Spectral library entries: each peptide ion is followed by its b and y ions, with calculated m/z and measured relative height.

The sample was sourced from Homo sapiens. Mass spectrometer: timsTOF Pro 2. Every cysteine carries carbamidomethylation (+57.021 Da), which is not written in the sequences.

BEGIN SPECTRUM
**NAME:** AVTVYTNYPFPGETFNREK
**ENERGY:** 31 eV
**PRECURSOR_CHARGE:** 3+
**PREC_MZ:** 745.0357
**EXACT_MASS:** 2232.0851
371.229 ... 31 b4
397.711 ... 54 y6++
539.270 ... 51 y9++
661.330 ... 41 y11++
742.862 ... 4 y12++
749.383 ... 37 b7
794.416 ... 8 y6
799.884 ... 100 y13++
850.407 ... 37 y14++
912.446 ... 21 b8
931.939 ... 38 y15++
981.473 ... 48 y16++
1031.997 ... 32 y17++
1321.654 ... 14 y11
END SPECTRUM

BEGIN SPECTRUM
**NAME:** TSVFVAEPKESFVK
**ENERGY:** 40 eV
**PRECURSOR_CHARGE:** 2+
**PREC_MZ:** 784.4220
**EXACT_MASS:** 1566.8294
288.155 ... 54 b3
435.224 ... 100 b4
480.282 ... 23 y4
534.292 ... 51 b5
609.324 ... 45 y5
734.372 ... 32 b7
834.472 ... 80 y7
963.515 ... 30 y8
1034.552 ... 45 y9
1133.620 ... 39 y10
1175.594 ... 45 b11
1280.688 ... 30 y11
1322.663 ... 16 b12
1421.731 ... 24 b13
END SPECTRUM

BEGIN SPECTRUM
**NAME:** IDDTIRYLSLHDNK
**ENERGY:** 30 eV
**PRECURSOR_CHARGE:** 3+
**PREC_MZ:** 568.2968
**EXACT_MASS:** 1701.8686
261.156 ... 60 y2
376.183 ... 22 y3
445.193 ... 30 b4
513.242 ... 19 y4
539.282 ... 35 b9++
558.277 ... 35 b5
573.307 ... 16 y9++
626.326 ... 17 y5
629.849 ... 40 y10++
664.354 ... 33 b11++
680.373 ... 27 y11++
713.358 ... 33 y6
714.378 ... 30 b6
721.867 ... 39 b12++
737.886 ... 72 y12++
778.889 ... 40 b13++
795.400 ... 100 y13++
826.442 ... 19 y7
877.441 ... 19 b7
989.505 ... 18 y8
990.525 ... 17 b8
1077.557 ... 24 b9
1145.606 ... 3 y9
1190.642 ... 20 b10
END SPECTRUM

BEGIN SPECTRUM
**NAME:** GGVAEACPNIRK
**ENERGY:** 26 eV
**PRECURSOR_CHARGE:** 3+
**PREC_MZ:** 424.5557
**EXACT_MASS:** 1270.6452
303.214 ... 61 y2
314.200 ... 76 y5++
394.216 ... 84 y6++
416.298 ... 69 y3
429.734 ... 85 y7++
494.256 ... 35 y8++
529.774 ... 100 y9++
530.341 ... 38 y4
563.277 ... 96 b11++
579.308 ... 61 y10++
627.394 ... 44 y5
787.424 ... 78 y6
858.461 ... 67 y7
987.504 ... 49 y8
END SPECTRUM

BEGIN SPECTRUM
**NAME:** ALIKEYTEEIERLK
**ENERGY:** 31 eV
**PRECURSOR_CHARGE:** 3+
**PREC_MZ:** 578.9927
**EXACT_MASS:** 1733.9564
329.716 ... 28 y5++
394.237 ... 17 y6++
410.234 ... 6 b7++
416.298 ... 32 y3
458.759 ... 2 y7++
474.755 ... 25 b8++
509.282 ... 36 y8++
545.341 ... 21 y4
555.350 ... 14 b5
590.814 ... 18 y9++
655.335 ... 27 y10++
658.425 ... 33 y5
660.340 ... 15 b11++
718.413 ... 13 b6
719.383 ... 100 y11++
738.391 ... 22 b12++
775.925 ... 24 y12++
787.467 ... 18 y6
819.461 ... 19 b7
832.467 ... 11 y13++
916.510 ... 10 y7
948.504 ... 15 b8
1017.557 ... 16 y8
1077.546 ... 11 b9
1180.621 ... 13 y9
1309.663 ... 8 y10
END SPECTRUM

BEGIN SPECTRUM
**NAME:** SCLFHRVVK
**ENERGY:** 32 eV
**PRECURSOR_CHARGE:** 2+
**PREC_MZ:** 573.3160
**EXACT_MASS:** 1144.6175
248.070 ... 54 b2
345.250 ... 63 y3
361.154 ... 100 b3
501.351 ... 68 y4
638.410 ... 40 y5
645.281 ... 60 b5
785.478 ... 51 y6
801.382 ... 48 b6
898.562 ... 47 y7
900.451 ... 22 b7
999.519 ... 33 b8
1058.593 ... 44 y8
END SPECTRUM

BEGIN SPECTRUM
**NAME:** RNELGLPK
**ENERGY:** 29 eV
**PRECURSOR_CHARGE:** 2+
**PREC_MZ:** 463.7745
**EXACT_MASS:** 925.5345
357.250 ... 41 y3
400.194 ... 57 b3
414.271 ... 59 y4
513.278 ... 68 b4
570.299 ... 49 b5
656.398 ... 88 y6
683.383 ... 100 b6
770.441 ... 29 y7
780.436 ... 36 b7
END SPECTRUM

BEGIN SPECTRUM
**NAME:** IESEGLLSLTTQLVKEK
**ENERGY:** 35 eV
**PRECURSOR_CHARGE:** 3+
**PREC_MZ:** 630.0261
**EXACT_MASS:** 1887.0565
243.134 ... 66 b2
276.155 ... 45 y2
404.250 ... 41 y3
503.319 ... 32 y4
516.230 ... 54 b5
530.324 ... 61 y9++
573.840 ... 38 y10++
616.403 ... 41 y5
629.314 ... 41 b6
630.382 ... 66 y11++
686.924 ... 65 y12++
715.435 ... 67 y13++
744.461 ... 60 y6
779.956 ... 52 y14++
823.472 ... 95 y15++
829.430 ... 11 b8
845.509 ... 28 y7
887.993 ... 63 y16++
946.557 ... 100 y8
1059.641 ... 19 y9
1144.610 ... 37 b11
1146.673 ... 67 y10
1259.757 ... 41 y11
1372.841 ... 12 y12
END SPECTRUM

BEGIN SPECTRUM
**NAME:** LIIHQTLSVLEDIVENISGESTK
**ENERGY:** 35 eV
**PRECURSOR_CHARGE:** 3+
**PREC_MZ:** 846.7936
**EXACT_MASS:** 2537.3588
248.160 ... 58 y2
335.193 ... 100 y3
453.774 ... 51 b8++
464.235 ... 44 y4
521.257 ... 48 y5
532.267 ... 64 y10++
559.850 ... 39 b10++
605.377 ... 25 b5
608.289 ... 50 y6
624.372 ... 72 b11++
681.885 ... 71 b12++
706.425 ... 43 b6
721.373 ... 31 y7
738.427 ... 28 b13++
767.386 ... 56 y14++
787.961 ... 64 b14++
819.509 ... 43 b7
835.416 ... 81 y8
852.483 ... 50 b15++
906.541 ... 22 b8
964.458 ... 98 y9
966.046 ... 5 b17++
1005.609 ... 34 b9
1063.527 ... 29 y10
1118.693 ... 11 b10
1176.611 ... 32 y11
1247.736 ... 27 b11
1291.638 ... 27 y12
1362.763 ... 41 b12
1420.680 ... 36 y13
1533.764 ... 17 y14
END SPECTRUM

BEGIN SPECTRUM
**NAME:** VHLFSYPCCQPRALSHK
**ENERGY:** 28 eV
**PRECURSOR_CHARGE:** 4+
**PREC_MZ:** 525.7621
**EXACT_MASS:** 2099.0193
237.135 ... 81 b2
350.219 ... 60 b3
371.204 ... 55 y3
374.195 ... 95 b6++
468.772 ... 62 y8++
497.287 ... 36 b4
548.788 ... 92 y9++
584.319 ... 98 b5
628.803 ... 100 y10++
677.329 ... 73 y11++
747.382 ... 80 b6
773.358 ... 43 b12++
808.479 ... 30 y7
865.419 ... 44 b14++
1096.568 ... 25 y9
END SPECTRUM

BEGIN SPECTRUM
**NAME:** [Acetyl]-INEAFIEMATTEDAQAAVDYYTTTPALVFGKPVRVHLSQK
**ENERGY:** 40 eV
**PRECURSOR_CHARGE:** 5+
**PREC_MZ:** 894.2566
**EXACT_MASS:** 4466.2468
532.322 ... 100 y9++
617.293 ... 45 b5
624.880 ... 48 y11++
698.415 ... 22 y12++
747.949 ... 39 y13++
804.491 ... 41 y14++
888.536 ... 45 y16++
939.060 ... 42 y17++
989.583 ... 51 y18++
1040.107 ... 72 y19++
1061.497 ... 33 b9
1121.639 ... 65 y20++
1203.171 ... 72 y21++
1248.754 ... 36 y11
1260.684 ... 51 y22++
1310.218 ... 61 y23++
1381.255 ... 17 y25++
1395.822 ... 9 y12
END SPECTRUM

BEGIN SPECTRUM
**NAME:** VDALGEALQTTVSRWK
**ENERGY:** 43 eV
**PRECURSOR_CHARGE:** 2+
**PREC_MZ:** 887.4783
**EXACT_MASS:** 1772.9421
286.140 ... 40 b3
333.192 ... 65 y2
456.245 ... 47 b5
576.325 ... 76 y4
656.325 ... 70 b7
675.394 ... 69 y5
769.409 ... 40 b8
776.441 ... 42 y6
877.489 ... 27 y7
998.515 ... 35 b10
1005.548 ... 100 y8
1118.632 ... 53 y9
1189.669 ... 55 y10
1375.733 ... 7 y12
1441.765 ... 29 b14
END SPECTRUM

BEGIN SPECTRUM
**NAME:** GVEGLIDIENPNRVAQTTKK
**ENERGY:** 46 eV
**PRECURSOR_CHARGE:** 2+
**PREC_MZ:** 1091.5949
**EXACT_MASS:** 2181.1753
376.255 ... 100 y3
569.329 ... 30 b6
684.356 ... 29 b7
926.483 ... 57 b9
1256.707 ... 22 y11
1498.834 ... 99 y13
END SPECTRUM